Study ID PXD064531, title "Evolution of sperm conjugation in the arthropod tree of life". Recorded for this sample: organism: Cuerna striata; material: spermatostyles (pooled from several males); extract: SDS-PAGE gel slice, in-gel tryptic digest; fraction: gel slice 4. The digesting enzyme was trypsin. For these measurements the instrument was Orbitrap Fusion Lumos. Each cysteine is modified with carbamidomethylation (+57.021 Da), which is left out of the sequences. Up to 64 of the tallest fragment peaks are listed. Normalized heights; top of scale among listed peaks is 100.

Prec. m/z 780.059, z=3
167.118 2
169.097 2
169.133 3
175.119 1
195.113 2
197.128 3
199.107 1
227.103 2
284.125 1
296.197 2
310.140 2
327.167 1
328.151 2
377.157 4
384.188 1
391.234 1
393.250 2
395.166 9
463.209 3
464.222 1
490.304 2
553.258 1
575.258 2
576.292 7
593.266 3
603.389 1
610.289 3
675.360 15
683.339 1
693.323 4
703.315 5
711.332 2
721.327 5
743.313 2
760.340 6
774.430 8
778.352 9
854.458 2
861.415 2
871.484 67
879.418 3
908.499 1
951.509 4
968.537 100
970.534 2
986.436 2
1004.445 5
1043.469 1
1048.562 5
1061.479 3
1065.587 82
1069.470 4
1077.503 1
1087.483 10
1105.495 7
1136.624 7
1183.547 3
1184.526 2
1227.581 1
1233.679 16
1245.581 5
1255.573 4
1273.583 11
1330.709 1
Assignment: EQHPTQGPETPAPPPVVICQR - confident
Modified residues: only the fixed ones
Formula: C101H160N30O32S
Monoisotopic mass: 2337.1536 Da
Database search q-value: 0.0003
Source protein: Uncharacterized protein (g.15511, A0A1B6GPT9)
Location: 151-171
Peak identities:
167.118 2 internal-PP-CO
169.097 2 internal-PA
169.133 3 internal-PV-CO
175.119 1 y1
195.113 2 internal-PP
197.128 3 internal-PV
199.107 1 internal-PT
227.103 2 internal-PE
284.125 1 internal-GPE
296.197 2 internal-PVV
310.140 2 internal-PET-H2O
327.167 1 internal-PTQ
328.151 2 internal-PET
377.157 4 b3-H2O
384.188 1 internal-PTQG
391.234 1 internal-PPPV
393.250 2 internal-PPVV
395.166 9 b3
463.209 3 y3
464.222 1 none
490.304 2 internal-PPPVV
553.258 1 none
575.258 2 b5-H2O
576.292 7 y4
593.266 3 b5
603.389 1 internal-PPPVVI
610.289 3 none
675.360 15 y5
683.339 1 none
693.323 4 none
703.315 5 b6-H2O
711.332 2 none
721.327 5 b6
743.313 2 none
760.340 6 b7-H2O
774.430 8 y6
778.352 9 b7
854.458 2 y7-NH3
861.415 2 none
871.484 67 y7
879.418 3 none
908.499 1 none
951.509 4 y8-NH3
968.537 100 y8
970.534 2 none
986.436 2 b9-H2O
1004.445 5 b9
1043.469 1 none
1048.562 5 y9-NH3
1061.479 3 none
1065.587 82 y9
1069.470 4 none
1077.503 1 a10
1087.483 10 b10-H2O
1105.495 7 b10
1136.624 7 y10
1183.547 3 none
1184.526 2 b11-H2O
1227.581 1 none
1233.679 16 y11
1245.581 5 a12
1255.573 4 b12-H2O
1273.583 11 b12
1330.709 1 none